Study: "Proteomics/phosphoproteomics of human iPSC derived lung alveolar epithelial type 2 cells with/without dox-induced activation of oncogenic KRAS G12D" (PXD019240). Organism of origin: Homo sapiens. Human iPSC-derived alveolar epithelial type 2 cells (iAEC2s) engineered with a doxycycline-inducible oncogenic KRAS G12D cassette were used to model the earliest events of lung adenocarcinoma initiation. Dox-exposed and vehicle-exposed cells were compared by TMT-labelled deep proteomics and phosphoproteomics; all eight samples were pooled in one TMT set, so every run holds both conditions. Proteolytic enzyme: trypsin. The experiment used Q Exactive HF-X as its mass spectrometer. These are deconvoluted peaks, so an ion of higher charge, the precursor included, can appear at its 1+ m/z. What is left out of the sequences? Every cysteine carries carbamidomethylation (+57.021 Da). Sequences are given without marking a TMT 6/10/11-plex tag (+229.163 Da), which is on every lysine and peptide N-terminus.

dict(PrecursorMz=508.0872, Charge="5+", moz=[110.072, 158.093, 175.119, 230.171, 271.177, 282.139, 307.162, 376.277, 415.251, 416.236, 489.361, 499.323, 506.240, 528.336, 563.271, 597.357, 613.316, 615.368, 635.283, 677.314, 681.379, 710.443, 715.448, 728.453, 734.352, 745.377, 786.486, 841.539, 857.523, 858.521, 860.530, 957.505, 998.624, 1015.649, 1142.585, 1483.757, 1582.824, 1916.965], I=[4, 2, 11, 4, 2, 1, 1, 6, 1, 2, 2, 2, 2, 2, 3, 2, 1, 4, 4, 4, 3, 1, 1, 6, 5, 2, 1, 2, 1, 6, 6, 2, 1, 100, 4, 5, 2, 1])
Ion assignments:
* 110.072 = imm. H
* 230.171 = cleaved tag
* 376.277 = y1
* 489.361 = y2
* 957.505 = b6
* 1142.585 = b8
* 1483.757 = b12
* 1582.824 = b13
* 1916.965 = b17-H2O
Best match: IMRPDDANVAGNVHGGTILK
Assignment confidence: 0.90
PTMs: only the fixed ones
Elemental formula: C104[13C]8H188N30[15N]2O32S
Precursor mass error: -0.0 ppm
Matched intensity: 14%
Source protein: Cytosolic acyl coenzyme A thioester hydrolase (ACOT7, O00154)
Position in protein: 59-78
Taxon: Homo sapiens
Residues whose order the peaks leave open: I1-D6, A7-N8, V9-N12, H14-I18